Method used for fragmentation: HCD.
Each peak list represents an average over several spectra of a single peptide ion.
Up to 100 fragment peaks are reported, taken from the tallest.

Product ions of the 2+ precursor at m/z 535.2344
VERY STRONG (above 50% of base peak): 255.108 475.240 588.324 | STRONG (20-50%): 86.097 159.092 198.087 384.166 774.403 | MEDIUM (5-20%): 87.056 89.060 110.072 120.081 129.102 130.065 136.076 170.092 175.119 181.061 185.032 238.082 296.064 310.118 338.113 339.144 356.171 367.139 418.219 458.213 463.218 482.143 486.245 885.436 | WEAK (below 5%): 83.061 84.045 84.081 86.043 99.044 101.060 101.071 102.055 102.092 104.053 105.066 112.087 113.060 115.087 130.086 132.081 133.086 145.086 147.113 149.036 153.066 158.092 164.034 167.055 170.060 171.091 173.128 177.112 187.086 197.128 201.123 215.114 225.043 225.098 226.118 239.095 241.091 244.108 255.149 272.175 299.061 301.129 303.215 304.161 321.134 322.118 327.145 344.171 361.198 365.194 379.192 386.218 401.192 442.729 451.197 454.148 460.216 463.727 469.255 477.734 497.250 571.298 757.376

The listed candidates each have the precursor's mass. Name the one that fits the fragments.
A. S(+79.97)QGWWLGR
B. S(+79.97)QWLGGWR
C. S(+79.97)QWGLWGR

S(+79.97)QWLGGWR, candidate B.

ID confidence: 99%
Peak identities: Imm-Q-NH3 (84.045), Imm-L/I (86.097), Imm-Q (101.071), Imm-R-NH3 (112.087), y1-NH3+ (158.092), Imm-W (159.092), y1+ (175.119), b2-H3PO4+ (198.087), int GW (244.108), b2+ (296.064), int GGW (301.129), y2-NH3+ (344.171), y2+ (361.198), y6-NH3++ (379.192), b3-H3PO4+ (384.166), y3-NH3+ (401.192), y3+ (418.219), a3+ (454.148), y4-NH3+ (458.213), y4+ (475.240), b3+ (482.143), precursor-H3PO4++ (486.245), b4-H3PO4+ (497.250), y5-NH3+ (571.298), y5+ (588.324), y6-NH3+ (757.376), y6+ (774.403), y7-NH3+ (885.436)